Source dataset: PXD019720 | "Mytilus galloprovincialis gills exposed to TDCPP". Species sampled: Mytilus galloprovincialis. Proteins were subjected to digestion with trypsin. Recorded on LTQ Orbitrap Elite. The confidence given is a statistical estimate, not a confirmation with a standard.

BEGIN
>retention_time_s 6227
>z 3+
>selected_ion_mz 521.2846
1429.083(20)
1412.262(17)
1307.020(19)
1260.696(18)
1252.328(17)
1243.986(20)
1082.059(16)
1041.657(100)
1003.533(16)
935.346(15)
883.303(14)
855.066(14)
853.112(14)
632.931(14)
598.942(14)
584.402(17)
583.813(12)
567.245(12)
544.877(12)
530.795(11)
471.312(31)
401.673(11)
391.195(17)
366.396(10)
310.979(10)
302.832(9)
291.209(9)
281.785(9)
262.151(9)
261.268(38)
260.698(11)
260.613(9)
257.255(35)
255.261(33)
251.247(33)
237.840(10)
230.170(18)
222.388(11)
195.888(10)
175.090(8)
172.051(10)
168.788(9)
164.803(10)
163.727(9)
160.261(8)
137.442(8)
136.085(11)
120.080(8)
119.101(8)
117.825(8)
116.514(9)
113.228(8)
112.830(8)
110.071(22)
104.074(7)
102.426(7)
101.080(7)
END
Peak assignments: 262.151 [y2 +SR], 391.195 [y3 +E], 471.312 [b2 +[TMT6plex]-QL], 584.402 [b3 +L], 230.170 [intact tag]
Putative peptide: [TMT6plex]-QLLANVTSDESR 0.90
PTMs: a TMT 6/10/11-plex tag on the N-terminus; Elemental formula: C62[13C]4H113N18[15N]O24; Intensity explained: 11%; Cleavages seen: 4 of 11; From protein: 14-3-3 protein epsilon (MGAL_10B073787, A0A8B6CCD5); Residues: 112-123; Taxon: Mytilus galloprovincialis; Order not shown by the fragments: Q1-L2, A4-D9, S11-R12